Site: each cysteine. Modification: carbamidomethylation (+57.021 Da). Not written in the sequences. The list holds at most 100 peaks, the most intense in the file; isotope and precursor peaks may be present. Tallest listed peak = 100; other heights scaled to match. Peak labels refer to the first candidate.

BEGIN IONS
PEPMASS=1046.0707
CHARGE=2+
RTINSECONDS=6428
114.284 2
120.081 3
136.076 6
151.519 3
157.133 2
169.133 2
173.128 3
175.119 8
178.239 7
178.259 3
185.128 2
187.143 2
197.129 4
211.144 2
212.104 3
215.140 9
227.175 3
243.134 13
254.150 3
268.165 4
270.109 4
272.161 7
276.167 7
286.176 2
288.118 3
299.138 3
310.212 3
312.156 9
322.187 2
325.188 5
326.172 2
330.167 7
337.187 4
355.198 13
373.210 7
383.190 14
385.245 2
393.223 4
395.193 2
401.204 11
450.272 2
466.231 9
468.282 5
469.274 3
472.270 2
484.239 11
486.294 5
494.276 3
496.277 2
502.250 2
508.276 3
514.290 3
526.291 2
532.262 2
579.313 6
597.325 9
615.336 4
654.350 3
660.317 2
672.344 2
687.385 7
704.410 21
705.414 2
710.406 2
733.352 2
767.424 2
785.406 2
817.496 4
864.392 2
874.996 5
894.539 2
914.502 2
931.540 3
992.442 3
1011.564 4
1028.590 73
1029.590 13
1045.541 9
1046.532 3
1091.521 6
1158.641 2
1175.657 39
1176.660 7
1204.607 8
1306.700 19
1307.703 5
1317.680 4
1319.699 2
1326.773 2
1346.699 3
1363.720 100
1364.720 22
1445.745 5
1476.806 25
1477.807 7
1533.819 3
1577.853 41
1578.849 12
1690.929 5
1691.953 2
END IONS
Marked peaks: [(175.12, "y1 +R"), (322.19, "y2 +F"), (393.22, "y3 +A"), (494.28, "y4 +T"), (704.41, "y6 +PL"), (817.50, "y7 +L"), (931.54, "y8 +N"), (1028.59, "y9 +P"), (1175.66, "y10 +F"), (1306.70, "y11 +M"), (1363.72, "y12 +G"), (1476.81, "y13 +I"), (1577.85, "y14 +T"), (1690.93, "y15 +I"), (243.13, "b2 +LE"), (330.17, "b3 +S"), (401.20, "b4 +A"), (514.29, "b5 +I"), (615.34, "b6 +T"), (687.39, "y6-NH3"), (914.50, "y8-NH3"), (1011.56, "y9-NH3"), (1158.64, "y10-NH3"), (1346.70, "y12-NH3"), (312.16, "b3-H2O"), (383.19, "b4-H2O"), (496.28, "b5-H2O"), (597.33, "b6-H2O"), (710.41, "b7-H2O"), (767.42, "b8-H2O"), (215.14, "a2"), (373.21, "a4"), (486.29, "a5"), (157.13, "internal AI-CO"), (185.13, "internal AI"), (211.14, "internal LP"), (212.10, "internal PN"), (254.15, "internal SAI-H2O"), (268.17, "internal AIT-H2O"), (270.11, "internal ESA-H2O"), (272.16, "internal SAI"), (286.18, "internal AIT"), (288.12, "internal ESA"), (325.19, "internal PNL"), (385.25, "internal ITIG"), (120.08, "F immonium"), (705.41, "y6 isotope"), (1029.59, "y9 isotope"), (1176.66, "y10 isotope"), (1307.70, "y11 isotope"), (1364.72, "y12 isotope"), (1477.81, "y13 isotope"), (1578.85, "y14 isotope")]
Peptide: LESAITIGMFPNLPLTAFR
Conf.: very strong
Modifications: none
Chemical formula: C97H155N23O26S
Calculated monoisotopic mass: 2090.1234 Da
Mass error: +1.6 ppm
Cleavages seen: 16 of 18
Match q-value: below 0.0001
Residues the ladder does not order: L1-E2, P14-L15

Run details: Sample source (organism): Moorella thermoacetica ATCC 39073. Sample conditions: strain: ATCC 39073. The protein sample was treated with trypsin for digestion. Run on Orbitrap Fusion Lumos, fragmented with HCD.